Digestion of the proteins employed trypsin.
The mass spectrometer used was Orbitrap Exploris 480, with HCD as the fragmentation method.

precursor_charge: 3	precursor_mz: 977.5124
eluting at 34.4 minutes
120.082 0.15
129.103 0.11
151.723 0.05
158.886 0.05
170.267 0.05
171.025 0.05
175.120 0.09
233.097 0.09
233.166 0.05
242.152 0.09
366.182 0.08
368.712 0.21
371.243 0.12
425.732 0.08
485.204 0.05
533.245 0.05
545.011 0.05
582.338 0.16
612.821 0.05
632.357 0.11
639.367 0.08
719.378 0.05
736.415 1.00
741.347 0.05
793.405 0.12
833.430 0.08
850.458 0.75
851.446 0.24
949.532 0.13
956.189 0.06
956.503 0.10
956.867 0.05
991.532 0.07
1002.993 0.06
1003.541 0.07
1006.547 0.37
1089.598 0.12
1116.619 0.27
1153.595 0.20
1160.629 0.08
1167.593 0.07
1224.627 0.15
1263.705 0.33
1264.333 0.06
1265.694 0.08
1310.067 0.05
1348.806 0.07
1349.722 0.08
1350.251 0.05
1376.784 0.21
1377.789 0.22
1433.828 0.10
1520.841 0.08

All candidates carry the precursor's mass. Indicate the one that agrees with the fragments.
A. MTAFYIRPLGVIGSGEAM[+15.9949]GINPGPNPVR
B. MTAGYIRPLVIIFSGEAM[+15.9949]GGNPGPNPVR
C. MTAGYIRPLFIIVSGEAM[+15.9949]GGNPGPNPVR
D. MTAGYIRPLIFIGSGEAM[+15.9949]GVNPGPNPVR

D fits best. Matching b and y ions: 11 for A, 12 for B, 15 for C and 22 for D.

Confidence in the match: 99%
Explained peaks:
mz,ion
120.082,immonium F
175.120,y1
233.097,b2
366.182,int(NPGP)
368.712,y7(2+)
371.243,y3
425.732,y8(2+)
582.338,y5
612.821,y12(2+)
632.357,b11(2+)
639.367,y6
719.378,y7-NH3
736.415,y7
793.405,b7
833.430,y8-NH3
850.458,y8
949.532,y9
1003.541,b9
1006.547,y10
1116.619,b10
1153.595,y11
1160.629,y12-CH4SO
1224.627,y12
1263.705,b11
1349.722,y26(2+)
1376.784,b12
1377.789,b12 isotope
1433.828,b13
1520.841,b14